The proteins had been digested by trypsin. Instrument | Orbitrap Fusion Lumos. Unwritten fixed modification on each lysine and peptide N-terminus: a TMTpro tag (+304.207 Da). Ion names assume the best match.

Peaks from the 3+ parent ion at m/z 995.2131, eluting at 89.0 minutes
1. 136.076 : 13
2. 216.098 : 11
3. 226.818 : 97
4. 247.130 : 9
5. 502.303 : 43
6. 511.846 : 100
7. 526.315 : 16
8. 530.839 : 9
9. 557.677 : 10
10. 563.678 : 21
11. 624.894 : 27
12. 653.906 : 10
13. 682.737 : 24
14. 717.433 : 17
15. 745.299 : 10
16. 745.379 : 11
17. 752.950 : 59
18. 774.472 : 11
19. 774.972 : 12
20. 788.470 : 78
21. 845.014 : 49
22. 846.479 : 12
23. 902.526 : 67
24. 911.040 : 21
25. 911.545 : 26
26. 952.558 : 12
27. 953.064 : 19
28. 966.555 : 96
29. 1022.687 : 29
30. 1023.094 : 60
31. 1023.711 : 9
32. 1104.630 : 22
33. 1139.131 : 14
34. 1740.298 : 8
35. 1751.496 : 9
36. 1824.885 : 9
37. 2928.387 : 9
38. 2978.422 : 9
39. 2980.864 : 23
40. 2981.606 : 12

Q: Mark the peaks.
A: 247.130 y2; 1022.687 b4; 511.846 b4 2+; 624.894 b6 2+; 717.433 b8 2+; 752.950 b9 2+; 788.470 b10 2+; 845.014 b11 2+; 902.526 b12 2+; 966.555 b13 2+; 1023.094 b14 2+; 1104.630 b15 2+; 1139.131 b16-H2O 2+; 216.098 internal SQ; 136.076 Y immonium

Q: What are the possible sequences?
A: ATLKPEGQAALDQLYSQLSNLD 99%

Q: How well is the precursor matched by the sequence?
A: Calculated m/z 995.2126 implies an error of +0.5 ppm.

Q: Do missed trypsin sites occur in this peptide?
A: Missed cleavages: none.

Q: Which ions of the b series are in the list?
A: b4, b6, b8, b9, b10, b11, b12, b13, b14 and b15.